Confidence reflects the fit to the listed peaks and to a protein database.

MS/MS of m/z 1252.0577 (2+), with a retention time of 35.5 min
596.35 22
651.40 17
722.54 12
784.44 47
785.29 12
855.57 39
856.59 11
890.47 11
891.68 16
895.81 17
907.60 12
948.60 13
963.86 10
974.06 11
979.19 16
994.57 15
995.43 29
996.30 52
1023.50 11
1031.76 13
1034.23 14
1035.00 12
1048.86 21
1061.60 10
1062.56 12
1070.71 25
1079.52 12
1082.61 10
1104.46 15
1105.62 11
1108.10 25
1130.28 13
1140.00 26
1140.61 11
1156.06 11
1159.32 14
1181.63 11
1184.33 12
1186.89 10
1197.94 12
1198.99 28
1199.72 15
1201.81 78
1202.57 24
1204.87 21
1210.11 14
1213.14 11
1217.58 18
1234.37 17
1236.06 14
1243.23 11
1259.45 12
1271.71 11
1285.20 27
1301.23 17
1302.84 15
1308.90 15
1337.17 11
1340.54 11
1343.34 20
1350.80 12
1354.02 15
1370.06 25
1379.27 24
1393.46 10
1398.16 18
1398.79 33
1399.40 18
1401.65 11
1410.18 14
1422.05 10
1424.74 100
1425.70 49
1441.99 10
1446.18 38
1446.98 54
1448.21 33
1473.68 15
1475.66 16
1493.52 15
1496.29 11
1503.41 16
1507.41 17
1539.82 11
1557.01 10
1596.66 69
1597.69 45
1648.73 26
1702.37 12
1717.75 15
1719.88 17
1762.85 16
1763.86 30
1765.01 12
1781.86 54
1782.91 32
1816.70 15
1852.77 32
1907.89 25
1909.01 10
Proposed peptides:
- NFFELAGQGDPEDEVAGMTGGYAK	0.90
Modifications: none; Formula: C109H159N27O39S; Calculated mass: 2502.1009 Da; Precursor mass error: -0.0 ppm; Matched intensity: 35%; Cleavages seen: 8 of 23; Source protein: Transcription antitermination protein NusB (nusB, A0AAC9QU37); Organism: Eubacterium limosum; Observed mass: 2502.101 Da
Identified fragments: 596.35 = y6; 651.40 = b5; 722.54 = b6; 784.44 = y8; 785.29 = y8 M+1; 855.57 = y9; 856.59 = y9 M+1; 890.47 = b8-NH3; 891.68 = y18²⁺; 907.60 = b8; 1061.60 = b10-H2O; 1062.56 = b10-NH3; 1079.52 = b10; 1181.63 = y12-NH3; 1243.23 = prec-H2O²⁺; 1424.74 = y14; 1425.70 = y14 M+1; 1539.82 = y15; 1596.66 = y16; 1597.69 = y16 M+1; 1648.73 = b15; 1719.88 = b16; 1781.86 = y18; 1782.91 = y18 M+1; 1852.77 = y19; 1907.89 = b18; 1909.01 = b18 M+1

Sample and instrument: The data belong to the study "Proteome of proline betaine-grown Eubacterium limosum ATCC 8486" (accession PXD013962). The sample material stems from Eubacterium limosum. Recorded for this sample: strain: ATCC 8486; material: cells; medium: defined medium with 50 mM proline betaine; treatment: growth substrate proline betaine. Protease for the digest: trypsin. Instrument | Orbitrap Fusion. Fragment m/z values are accurate only to about 0.5.